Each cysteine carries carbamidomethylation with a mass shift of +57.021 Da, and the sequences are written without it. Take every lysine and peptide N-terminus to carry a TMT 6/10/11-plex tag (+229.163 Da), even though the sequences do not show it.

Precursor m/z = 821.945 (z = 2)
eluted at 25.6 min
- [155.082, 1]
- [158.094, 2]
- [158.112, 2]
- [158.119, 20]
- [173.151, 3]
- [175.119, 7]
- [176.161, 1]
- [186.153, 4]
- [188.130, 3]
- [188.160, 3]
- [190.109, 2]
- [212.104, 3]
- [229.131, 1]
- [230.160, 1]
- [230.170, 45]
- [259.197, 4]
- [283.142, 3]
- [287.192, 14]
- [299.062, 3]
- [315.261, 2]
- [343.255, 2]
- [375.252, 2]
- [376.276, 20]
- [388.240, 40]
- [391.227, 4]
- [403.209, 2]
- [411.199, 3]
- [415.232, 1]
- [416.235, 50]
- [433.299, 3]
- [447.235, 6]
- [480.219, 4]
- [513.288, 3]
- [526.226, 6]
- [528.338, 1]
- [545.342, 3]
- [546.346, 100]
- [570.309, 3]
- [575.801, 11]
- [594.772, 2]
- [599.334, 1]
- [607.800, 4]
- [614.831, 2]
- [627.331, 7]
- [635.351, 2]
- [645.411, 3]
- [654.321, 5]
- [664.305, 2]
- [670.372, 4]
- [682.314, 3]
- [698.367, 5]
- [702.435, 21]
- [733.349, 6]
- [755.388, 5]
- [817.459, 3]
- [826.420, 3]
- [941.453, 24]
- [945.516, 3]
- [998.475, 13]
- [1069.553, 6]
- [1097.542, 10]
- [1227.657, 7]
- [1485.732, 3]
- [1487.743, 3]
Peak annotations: 376.28 (y_1); 433.30 (y_2); 546.35 (y_3); 645.41 (y_4); 702.44 (y_5); 817.46 (y_6); 945.52 (y_8); 1227.66 (y_12); 287.19 (b_1); 416.24 (b_2); 513.29 (b_3); 570.31 (b_4); 627.33 (b_5); 698.37 (b_6); 755.39 (b_7); 826.42 (b_8); 941.45 (b_9); 998.48 (b_10); 1097.54 (b_11); 528.34 (y_3-H2O); 259.20 (a_1); 388.24 (a_2); 599.33 (a_5); 670.37 (a_6); 1069.55 (a_11); 155.08 (int PG); 212.10 (int PGG); 283.14 (int PGGA); 411.20 (int PGGAGA); 230.17 (whole tag)
Plausible peptides: {"GEPGGAGADGVP(+15.99)GK": "90%"}
Formula: C64[13C]8H117N17[15N]2O24; Taxon: Mus musculus; Precursor neutral mass: 1641.875 Da

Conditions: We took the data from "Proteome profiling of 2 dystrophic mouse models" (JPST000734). Sample from Mus musculus. Experimental condition: strain: C57BL/6 background; material: tibialis anterior muscle; health: mixed: healthy and Duchenne muscular dystrophy models; multiplexed genotypes: wild type, mdx, mdx52 (3 mice each); fraction: IEF fraction 36. Proteolytic enzyme: trypsin. These are HCD spectra acquired on Q Exactive.